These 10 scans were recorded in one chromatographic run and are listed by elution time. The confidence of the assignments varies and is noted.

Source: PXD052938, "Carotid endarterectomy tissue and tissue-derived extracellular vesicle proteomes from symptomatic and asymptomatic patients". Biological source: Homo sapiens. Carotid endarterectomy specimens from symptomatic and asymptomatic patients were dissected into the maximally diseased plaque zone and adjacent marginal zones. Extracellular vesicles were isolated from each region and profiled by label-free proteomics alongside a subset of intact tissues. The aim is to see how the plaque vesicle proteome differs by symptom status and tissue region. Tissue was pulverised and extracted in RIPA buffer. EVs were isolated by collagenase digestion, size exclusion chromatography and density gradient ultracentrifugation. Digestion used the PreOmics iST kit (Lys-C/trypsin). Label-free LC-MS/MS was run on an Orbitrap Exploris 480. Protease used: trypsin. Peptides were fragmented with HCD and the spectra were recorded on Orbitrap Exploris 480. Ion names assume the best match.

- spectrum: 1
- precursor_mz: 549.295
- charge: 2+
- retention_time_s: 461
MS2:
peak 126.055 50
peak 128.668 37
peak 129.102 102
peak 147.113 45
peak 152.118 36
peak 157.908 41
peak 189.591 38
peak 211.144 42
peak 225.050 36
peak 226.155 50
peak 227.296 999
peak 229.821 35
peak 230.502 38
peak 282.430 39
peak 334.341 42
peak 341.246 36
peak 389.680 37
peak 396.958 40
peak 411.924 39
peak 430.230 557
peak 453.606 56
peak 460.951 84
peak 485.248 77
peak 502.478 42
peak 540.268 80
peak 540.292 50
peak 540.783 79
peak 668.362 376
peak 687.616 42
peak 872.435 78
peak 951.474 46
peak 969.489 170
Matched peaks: y1 at 147.113, y4 at 430.230, y8 at 872.435, y9 at 969.489, y9^2 at 485.248, b2 at 226.155, b6 at 668.362, b9 at 951.474, y1-H2O at 129.102, precursor-H2O^2 at 540.292, precursor-NH3^2 at 540.783, int(PL) at 211.144, int(PLVDD) at 540.268
Sequences that fit:
* KPLVDDPGEK	75%

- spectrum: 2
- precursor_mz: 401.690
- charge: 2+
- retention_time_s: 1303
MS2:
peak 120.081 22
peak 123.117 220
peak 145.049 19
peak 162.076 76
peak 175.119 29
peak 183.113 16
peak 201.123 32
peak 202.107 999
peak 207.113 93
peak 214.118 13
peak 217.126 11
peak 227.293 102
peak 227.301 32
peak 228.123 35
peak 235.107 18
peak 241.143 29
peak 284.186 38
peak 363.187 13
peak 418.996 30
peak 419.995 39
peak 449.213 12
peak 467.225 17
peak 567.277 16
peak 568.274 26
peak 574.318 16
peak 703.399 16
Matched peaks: y4 at 467.225, y5 at 568.274, b2 at 235.107, y4-H2O at 449.213, a2 at 207.113, immonium F at 120.081
Sequences that fit:
* SFTPDHV	50%

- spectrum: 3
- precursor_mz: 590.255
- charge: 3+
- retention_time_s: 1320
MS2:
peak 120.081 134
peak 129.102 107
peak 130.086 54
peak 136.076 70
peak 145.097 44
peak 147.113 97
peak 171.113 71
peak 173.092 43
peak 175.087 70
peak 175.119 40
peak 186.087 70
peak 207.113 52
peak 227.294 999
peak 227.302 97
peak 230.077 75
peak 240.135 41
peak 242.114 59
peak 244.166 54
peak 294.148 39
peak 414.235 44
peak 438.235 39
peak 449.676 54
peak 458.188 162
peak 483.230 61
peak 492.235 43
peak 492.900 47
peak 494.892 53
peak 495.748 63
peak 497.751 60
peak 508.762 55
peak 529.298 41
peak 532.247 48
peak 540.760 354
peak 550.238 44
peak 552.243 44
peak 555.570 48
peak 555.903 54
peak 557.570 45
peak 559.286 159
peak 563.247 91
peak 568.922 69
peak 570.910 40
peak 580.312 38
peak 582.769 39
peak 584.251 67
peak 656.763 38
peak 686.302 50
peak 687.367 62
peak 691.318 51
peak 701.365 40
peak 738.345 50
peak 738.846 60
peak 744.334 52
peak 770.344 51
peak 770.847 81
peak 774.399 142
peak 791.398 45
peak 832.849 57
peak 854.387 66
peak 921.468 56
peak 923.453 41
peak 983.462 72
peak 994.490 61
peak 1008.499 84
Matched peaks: y1 at 147.113, y2 at 294.148, y6 at 854.387, y11^3 at 494.892, y12^2 at 770.344, y13^3 at 552.243, b2 at 230.077, b8^2 at 458.188, y1-H2O at 129.102, y1-NH3 at 130.086, y9-H2O^2 at 582.769, y12-CH4SO^2 at 738.345, b8-NH3^2 at 449.676, precursor-CH4SO^3 at 568.922, precursor-H2O^3 at 584.251, immonium F at 120.081, immonium Y at 136.076, y12-CH4SO^2 M+1 at 738.846, y12^2 M+1 at 770.847
Sequences that fit:
* NDGHYRGDP[+15.9949]NWFM[+15.9949]K	20%
* NDGHYRGDPNW[+15.9949]FM[+15.9949]K	20%
The doubt is over which residue is modified.

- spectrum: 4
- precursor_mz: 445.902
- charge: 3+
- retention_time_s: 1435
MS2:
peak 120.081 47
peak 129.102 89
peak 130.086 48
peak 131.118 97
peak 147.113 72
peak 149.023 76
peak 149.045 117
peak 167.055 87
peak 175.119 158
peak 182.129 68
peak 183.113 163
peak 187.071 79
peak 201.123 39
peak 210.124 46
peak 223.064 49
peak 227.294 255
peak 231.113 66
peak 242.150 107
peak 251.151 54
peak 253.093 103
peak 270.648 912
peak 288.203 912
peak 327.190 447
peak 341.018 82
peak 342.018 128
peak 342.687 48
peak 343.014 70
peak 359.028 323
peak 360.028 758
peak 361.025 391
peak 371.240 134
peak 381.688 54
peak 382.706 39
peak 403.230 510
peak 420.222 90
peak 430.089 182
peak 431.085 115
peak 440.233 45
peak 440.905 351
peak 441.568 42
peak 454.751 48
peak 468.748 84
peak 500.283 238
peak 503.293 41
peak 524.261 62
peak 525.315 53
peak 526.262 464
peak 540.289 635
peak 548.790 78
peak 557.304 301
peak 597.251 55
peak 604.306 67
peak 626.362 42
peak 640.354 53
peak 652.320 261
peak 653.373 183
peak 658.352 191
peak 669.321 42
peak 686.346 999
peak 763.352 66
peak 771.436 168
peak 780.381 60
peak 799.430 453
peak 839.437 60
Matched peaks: y1 at 147.113, y4 at 525.315, y5 at 626.362, b5 at 597.251, y1-H2O at 129.102, y1-NH3 at 130.086, b2-H2O at 210.124, precursor-NH3^3 at 440.233
Sequences that fit:
* QVEEE[-18.0106]LTHLQK	10%
* QVE[-18.0106]EELTHLQK	10%
* QVEE[-18.0106]ELTHLQK	10%
The doubt is over which residue is modified.

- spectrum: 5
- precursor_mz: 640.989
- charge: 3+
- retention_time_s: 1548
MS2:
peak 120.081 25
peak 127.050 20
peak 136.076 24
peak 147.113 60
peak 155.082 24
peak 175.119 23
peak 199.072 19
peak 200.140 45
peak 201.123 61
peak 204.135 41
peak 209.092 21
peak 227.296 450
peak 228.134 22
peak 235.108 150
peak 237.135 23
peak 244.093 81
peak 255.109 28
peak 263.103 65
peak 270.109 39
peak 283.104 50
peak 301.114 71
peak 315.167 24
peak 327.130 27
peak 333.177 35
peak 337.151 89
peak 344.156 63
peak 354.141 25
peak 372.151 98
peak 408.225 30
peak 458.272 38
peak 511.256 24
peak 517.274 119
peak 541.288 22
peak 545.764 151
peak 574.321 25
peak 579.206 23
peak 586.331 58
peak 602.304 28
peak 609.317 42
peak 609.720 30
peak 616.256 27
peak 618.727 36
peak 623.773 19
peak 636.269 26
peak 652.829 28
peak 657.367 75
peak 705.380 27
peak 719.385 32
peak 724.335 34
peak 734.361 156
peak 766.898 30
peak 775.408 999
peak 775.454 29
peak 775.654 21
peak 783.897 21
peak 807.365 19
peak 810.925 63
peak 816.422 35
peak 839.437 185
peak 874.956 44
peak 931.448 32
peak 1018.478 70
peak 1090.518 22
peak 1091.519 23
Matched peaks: y1 at 175.119, y4 at 458.272, y6 at 586.331, y7 at 657.367, y16^2 at 775.408, y17^2 at 810.925, y18^2 at 839.437, y19^2 at 874.956, b3 at 244.093, b4 at 301.114, b5 at 372.151, y16-NH3^2 at 766.898, b4-H2O at 283.104, b5-H2O at 354.141, a5 at 344.156, int(GP) at 155.082
Sequences that fit:
* GDAGAP[+15.9949]GERGPP[+15.9949]GLAGAP[+15.9949]GLR	35%

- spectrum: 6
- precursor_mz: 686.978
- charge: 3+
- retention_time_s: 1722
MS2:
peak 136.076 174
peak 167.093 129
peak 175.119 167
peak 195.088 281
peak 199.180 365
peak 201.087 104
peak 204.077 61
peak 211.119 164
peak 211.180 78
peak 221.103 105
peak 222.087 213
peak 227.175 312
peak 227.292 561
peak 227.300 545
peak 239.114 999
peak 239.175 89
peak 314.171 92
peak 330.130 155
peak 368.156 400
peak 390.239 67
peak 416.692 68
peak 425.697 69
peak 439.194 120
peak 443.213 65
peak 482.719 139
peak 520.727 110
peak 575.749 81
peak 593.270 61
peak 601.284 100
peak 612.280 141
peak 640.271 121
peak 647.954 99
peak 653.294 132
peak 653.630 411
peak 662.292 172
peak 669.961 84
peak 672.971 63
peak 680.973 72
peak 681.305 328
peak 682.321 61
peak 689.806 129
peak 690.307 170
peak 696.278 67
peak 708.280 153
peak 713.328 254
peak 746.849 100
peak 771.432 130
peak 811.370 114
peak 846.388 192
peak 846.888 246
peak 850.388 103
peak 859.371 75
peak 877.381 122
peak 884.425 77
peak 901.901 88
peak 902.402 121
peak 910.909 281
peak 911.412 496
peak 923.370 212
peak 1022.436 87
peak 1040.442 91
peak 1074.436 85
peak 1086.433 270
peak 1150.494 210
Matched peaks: none
Sequences that fit: none found

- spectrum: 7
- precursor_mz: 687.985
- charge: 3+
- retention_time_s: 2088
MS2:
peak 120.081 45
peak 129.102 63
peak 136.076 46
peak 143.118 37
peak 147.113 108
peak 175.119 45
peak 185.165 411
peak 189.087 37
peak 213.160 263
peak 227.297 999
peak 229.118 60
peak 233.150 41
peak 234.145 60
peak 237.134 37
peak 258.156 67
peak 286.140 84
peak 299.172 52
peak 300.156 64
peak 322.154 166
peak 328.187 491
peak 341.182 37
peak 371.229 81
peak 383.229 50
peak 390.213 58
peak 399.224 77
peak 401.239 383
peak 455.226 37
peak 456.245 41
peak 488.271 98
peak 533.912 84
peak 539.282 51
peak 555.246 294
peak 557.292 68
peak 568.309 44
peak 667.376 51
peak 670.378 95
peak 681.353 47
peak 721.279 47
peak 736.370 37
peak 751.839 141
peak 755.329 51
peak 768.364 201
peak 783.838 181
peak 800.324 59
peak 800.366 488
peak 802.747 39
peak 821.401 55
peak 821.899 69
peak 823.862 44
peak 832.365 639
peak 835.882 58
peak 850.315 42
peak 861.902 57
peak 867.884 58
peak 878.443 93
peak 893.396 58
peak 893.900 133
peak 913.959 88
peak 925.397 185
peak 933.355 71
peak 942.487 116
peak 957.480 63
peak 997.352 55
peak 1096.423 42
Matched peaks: y1 at 175.119, y5 at 721.279, y6 at 850.315, y7 at 997.352, y8 at 1096.423, y13^2 at 755.329, y14^2 at 783.838, y15^2 at 832.365, y16^2 at 867.884, y17^2 at 925.397, b2 at 213.160, b3 at 328.187, b4 at 399.224, y7-CH4SO at 933.355, y14-CH4SO^2 at 751.839, y15-CH4SO^2 at 800.366, y16-CH4SO^2 at 835.882, y17-CH4SO^2 at 893.396, a2 at 185.165, a4 at 371.229, int(LDA) at 300.156, int(PGGGSV) at 455.226
Sequences that fit:
* VLDAPGGGSVLVM[+15.9949]EHM[+31.9898]DMR	45%
* VLDAPGGGSVLVM[+15.9949]EHMDM[+31.9898]R	40%
The doubt is over which residue is modified.
From protein: Ketosamine-3-kinase (FN3KRP, Q9HA64)
Position in protein: 76-94
Taxon: Homo sapiens

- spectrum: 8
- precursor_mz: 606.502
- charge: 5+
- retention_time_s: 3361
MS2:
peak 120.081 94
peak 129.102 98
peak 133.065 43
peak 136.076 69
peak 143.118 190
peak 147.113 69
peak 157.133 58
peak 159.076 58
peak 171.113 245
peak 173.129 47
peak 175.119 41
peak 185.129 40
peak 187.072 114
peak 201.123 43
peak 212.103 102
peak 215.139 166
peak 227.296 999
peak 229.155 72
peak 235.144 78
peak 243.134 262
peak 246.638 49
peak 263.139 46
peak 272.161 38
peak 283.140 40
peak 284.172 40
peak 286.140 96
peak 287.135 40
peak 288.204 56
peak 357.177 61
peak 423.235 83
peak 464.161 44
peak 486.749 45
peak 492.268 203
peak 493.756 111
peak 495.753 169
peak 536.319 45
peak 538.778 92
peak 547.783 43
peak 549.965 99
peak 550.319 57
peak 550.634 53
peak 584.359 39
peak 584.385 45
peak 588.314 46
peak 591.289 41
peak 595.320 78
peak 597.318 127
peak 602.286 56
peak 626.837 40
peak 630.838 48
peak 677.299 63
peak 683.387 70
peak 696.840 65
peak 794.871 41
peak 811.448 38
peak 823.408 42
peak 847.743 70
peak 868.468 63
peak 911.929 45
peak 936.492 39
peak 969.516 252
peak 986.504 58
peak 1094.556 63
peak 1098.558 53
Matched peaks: none
Sequences that fit: no confident match

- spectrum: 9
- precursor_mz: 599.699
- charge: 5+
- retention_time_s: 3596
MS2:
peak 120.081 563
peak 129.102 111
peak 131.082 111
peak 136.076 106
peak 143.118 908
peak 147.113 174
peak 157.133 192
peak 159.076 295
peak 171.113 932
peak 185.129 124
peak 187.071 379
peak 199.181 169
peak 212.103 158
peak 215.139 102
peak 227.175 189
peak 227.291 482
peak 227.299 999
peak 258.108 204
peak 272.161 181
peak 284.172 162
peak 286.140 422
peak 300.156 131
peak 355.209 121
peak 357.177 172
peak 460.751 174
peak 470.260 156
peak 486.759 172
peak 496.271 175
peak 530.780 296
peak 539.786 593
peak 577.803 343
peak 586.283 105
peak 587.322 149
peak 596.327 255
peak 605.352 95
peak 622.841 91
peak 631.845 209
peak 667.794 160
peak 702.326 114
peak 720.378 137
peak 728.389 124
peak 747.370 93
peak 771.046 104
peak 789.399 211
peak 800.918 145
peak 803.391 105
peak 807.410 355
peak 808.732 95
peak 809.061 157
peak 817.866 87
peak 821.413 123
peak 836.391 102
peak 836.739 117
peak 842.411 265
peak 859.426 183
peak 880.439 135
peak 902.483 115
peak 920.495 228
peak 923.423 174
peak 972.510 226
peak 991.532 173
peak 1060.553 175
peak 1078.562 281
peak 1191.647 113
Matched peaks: none
Sequences that fit: unidentified

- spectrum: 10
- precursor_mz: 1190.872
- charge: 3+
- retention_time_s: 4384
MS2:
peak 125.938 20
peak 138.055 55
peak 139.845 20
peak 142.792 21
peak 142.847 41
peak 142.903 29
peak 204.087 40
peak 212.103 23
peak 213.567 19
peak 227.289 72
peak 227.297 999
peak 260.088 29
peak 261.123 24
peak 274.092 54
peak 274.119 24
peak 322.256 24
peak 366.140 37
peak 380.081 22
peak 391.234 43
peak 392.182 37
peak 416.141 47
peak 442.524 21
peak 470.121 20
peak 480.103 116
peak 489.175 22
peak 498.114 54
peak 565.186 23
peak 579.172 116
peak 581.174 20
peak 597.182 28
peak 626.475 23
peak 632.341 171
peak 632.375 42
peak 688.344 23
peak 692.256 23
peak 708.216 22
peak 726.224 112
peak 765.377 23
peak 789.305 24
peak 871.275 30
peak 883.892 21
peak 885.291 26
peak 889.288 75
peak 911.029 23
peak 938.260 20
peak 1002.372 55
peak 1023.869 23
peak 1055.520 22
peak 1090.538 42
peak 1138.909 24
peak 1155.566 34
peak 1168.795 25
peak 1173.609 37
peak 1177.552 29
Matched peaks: y3 at 391.234, y6 at 632.341, y21^2 at 1090.538, b3 at 260.088, b5 at 498.114, b6 at 597.182, b7 at 726.224, b8 at 889.288, b9 at 1002.372, b5-H2O at 480.103, b6-H2O at 579.172, b7-H2O at 708.216, b8-H2O at 871.275, a5 at 470.121, int(VEY) at 392.182
Sequences that fit:
* DGSC[+47.9847]SVEYIPYEAGTYSLNVTYGGHQVPGSPFK	40%